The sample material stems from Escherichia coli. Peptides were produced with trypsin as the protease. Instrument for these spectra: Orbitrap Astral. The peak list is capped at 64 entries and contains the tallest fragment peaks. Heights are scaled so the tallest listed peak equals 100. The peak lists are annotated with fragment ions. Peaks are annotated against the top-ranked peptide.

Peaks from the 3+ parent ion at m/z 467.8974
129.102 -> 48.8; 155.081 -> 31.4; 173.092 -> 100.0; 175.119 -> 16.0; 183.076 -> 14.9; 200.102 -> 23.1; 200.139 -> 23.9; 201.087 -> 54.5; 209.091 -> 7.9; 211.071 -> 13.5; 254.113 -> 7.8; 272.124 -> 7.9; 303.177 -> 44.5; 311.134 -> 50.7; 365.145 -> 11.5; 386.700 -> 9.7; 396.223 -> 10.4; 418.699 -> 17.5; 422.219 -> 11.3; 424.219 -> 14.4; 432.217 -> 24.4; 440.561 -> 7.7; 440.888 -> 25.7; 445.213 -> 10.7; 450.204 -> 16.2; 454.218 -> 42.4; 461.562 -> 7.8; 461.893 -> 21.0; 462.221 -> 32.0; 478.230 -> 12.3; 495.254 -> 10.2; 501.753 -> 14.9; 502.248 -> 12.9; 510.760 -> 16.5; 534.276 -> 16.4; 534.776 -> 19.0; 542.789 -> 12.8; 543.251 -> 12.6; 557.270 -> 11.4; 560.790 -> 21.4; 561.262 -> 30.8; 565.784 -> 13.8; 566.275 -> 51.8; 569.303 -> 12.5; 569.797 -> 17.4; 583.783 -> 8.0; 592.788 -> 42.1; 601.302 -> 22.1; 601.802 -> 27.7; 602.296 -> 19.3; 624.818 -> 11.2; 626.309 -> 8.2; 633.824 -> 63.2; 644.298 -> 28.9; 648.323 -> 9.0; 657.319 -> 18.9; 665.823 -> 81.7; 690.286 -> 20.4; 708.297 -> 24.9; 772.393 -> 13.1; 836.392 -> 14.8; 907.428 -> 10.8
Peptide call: no confident match